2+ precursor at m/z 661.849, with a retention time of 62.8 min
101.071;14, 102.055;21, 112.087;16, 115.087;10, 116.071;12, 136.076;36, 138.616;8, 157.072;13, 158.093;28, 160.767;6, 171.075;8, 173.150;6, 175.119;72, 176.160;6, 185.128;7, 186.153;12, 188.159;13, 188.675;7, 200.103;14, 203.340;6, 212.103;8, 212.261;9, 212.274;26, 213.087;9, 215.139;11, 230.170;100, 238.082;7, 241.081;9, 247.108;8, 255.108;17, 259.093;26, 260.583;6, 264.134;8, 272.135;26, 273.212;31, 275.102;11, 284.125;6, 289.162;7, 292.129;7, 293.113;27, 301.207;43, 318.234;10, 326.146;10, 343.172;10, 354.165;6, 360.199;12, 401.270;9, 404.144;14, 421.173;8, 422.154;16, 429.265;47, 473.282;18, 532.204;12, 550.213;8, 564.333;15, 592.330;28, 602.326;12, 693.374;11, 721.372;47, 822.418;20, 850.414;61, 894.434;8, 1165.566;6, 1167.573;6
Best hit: (tmt)-AQYEEIANR
Probability: 0.99
Chemical formula: C54[13C]4H92N15[15N]O19
Share of listed intensity explained: 75%
Species: Homo sapiens
Residues the ladder does not order: none
Fragment annotation:
  175.119 y1
  289.162 y2
  360.199 y3
  473.282 y4
  602.326 y5
  894.434 y7
  301.207 b1
  429.265 b2
  592.330 b3
  721.372 b4
  850.414 b5
  158.093 y1-17
  272.135 y2-17
  343.172 y3-17
  273.212 a1
  401.270 a2
  564.333 a3
  693.374 a4
  822.418 a5
  185.128 internal IA
  241.081 internal EE-18
  259.093 internal EE
  264.134 internal QY-28
  275.102 internal YE-18
  292.129 internal QY
  293.113 internal YE
  404.144 internal YEE-18
  421.173 internal QYE
  422.154 internal YEE
  550.213 internal QYEE
  101.071 Q immonium
  102.055 E immonium
  112.087 R-17 immonium
  136.076 Y immonium
  230.170 cleaved tag

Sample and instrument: The specimen is from Homo sapiens. Experimental condition: strain: HEK293; material: cell lysate; treatment: anti-myc co-immunoprecipitation (PMP22 bait); extract: anti-myc immunoprecipitate; method: TMT 6-plex, MudPIT LC-MS/MS. The proteins had been digested by trypsin. Dissociation method: HCD.